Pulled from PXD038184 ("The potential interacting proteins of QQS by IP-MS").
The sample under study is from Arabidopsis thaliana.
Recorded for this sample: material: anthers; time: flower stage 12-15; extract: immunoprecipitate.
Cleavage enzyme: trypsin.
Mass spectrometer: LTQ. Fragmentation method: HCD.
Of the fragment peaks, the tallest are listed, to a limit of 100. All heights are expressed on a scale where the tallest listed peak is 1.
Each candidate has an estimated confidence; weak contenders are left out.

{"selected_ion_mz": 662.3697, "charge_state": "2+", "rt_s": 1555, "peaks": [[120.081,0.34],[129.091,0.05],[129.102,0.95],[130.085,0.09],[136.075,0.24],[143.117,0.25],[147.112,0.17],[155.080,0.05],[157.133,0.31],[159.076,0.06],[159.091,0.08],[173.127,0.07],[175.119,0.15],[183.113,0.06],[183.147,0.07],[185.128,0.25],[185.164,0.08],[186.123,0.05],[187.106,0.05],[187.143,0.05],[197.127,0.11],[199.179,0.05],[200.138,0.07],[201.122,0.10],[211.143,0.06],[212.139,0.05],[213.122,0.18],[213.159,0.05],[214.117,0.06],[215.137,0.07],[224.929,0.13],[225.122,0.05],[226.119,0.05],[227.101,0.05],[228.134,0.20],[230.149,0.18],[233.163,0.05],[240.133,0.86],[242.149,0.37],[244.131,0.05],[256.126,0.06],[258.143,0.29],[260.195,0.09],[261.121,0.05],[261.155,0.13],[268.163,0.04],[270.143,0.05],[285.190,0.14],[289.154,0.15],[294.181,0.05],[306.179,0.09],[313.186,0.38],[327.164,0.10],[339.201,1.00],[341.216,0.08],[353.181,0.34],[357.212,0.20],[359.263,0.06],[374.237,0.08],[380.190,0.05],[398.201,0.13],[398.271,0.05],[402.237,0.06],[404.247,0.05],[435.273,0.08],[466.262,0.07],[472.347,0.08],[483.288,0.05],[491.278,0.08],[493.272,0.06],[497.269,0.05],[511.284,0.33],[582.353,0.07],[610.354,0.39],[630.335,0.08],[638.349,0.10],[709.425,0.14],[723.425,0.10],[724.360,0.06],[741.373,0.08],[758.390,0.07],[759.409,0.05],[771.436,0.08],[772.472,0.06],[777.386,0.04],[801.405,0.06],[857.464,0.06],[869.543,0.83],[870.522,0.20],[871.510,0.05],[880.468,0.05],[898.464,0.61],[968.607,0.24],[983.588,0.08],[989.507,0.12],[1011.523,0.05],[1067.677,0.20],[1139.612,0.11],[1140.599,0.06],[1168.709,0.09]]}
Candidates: {"AIGAIPYFSSGLK": "99%"}
Formula: C63H98N14O17 | Precursor mass error: +1.1 ppm | Intensity explained: 45% | Cleavages seen: 10 of 12 | Peptide ends: one end was not made by the enzyme
Marked peaks:
- immonium F, 120.081
- y_1-H2O, 129.102
- y_1-NH3, 130.085
- immonium Y, 136.075
- y_1, 147.112
- a_2, 157.133
- b_2, 185.128
- SGL-H2O internal, 240.133
- b_3, 242.149
- SGL internal, 258.143
- y_2, 260.195
- a_4, 285.190
- b_4, 313.186
- GAIP internal, 339.201
- y_4, 404.247
- y_5, 491.278
- y_9-H2O++, 497.269
- y_6, 638.349
- y_7, 801.405
- y_8, 898.464
- b_10-H2O, 989.507
- y_11, 1139.612